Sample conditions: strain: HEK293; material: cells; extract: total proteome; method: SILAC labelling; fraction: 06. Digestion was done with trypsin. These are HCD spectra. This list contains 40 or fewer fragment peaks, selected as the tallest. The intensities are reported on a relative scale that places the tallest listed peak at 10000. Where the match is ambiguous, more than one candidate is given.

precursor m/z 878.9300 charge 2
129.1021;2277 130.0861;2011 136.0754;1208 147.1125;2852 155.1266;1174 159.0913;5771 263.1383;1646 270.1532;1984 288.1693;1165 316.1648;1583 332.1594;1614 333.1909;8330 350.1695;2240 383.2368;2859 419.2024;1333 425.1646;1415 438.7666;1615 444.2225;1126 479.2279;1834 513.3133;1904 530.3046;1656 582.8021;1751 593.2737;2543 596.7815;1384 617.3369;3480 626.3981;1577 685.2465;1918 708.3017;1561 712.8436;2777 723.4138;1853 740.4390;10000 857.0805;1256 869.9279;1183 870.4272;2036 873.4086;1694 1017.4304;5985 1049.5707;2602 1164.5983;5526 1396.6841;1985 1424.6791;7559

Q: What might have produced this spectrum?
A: RKVEINPPDDMEWK
ID confidence: 90%

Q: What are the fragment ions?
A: y1-H2O (129.1021) | y1-NH3 (130.0861) | y1 (147.1125) | imm W (159.0913) | y2-NH3 (316.1648) | y2 (333.1909) | PPDD internal (425.1646) | y3-H2O (444.2225) | b4 (513.3133) | b10 2+ (582.8021) | y4 (593.2737) | b5 (626.3981) | PPDDME internal (685.2465) | y5 (708.3017) | b12 2+ (712.8436) | b6-NH3 (723.4138) | b6 (740.4390) | precursor-H2O 2+ (869.9279) | precursor-NH3 2+ (870.4272) | y8 (1017.4304) | b9 (1049.5707) | b10 (1164.5983) | a12 (1396.6841) | b12 (1424.6791)